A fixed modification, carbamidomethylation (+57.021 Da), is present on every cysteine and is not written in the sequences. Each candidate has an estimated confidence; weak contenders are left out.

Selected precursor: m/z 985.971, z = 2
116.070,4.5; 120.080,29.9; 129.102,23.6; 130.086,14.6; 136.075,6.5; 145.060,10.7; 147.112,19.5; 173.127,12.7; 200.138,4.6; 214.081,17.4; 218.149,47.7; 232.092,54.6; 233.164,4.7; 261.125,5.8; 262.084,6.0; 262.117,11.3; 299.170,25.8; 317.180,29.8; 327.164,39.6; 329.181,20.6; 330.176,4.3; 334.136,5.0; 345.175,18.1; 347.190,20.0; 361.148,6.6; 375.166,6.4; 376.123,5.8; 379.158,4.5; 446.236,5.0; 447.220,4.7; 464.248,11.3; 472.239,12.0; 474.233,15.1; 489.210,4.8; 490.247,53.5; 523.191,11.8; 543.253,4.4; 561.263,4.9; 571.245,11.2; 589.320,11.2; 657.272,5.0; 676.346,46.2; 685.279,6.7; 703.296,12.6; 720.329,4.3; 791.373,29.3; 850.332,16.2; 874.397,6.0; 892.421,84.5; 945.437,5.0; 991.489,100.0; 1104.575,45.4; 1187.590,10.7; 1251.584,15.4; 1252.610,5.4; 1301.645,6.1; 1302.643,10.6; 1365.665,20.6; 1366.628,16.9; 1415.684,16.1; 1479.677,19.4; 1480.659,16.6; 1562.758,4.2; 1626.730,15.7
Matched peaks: y1 +K at 147.112, y2 +A at 218.149, y3 +E at 347.190, y4 +E[Methyl] at 490.247, y5 +V at 589.320, y6 +S at 676.346, y7 +D at 791.373, y8 +T at 892.421, y9 +V at 991.489, y10 +I at 1104.575, b2 +SG at 145.060, b3 +S at 232.092, b4 +I at 345.175, b7 +FNN at 720.329, y1-H2O at 129.102, y1-NH3 at 130.086, y2-H2O at 200.138, y3-H2O at 329.181, y4-H2O at 472.239, y12-CH4SO at 1301.645, y13-CH4SO at 1415.684, y14-CH4SO at 1562.758, b3-H2O at 214.081, b4-H2O at 327.164, b5-H2O at 474.233, b7-NH3 at 703.296, b8-NH3 at 850.332, a4 at 317.180, int M[Oxidation]I at 261.125, int NM[Oxidation] at 262.084, int FN at 262.117, int NM[Oxidation]I at 375.166, int NNM[Oxidation] at 376.123, int NNM[Oxidation]I at 489.210, int FNNM[Oxidation] at 523.191, Imm-F at 120.080
Putative peptide: SGSIFNNM[Oxidation]IVTDSVE[Methyl]EAK
Estimated confidence: fairly confident
Formula: C83H135N21O32S | Intensity explained: 76% | Bond coverage: 14 of 17 | Protein: Calreticulin (crtA, Q23858) | Neutral mass: 1969.927 Da | Order taken from the database: S1-G2, F5-N7

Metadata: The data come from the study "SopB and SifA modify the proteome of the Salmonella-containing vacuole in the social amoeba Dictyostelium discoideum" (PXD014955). Organisms in this study: Dictyostelium discoideum and Salmonella enterica subsp. enterica serovar Typhimurium str. 14028S. Sample details: fraction: gel slice 5. Proteolysis: trypsin. MS2 spectra: HCD, acquired on Q Exactive.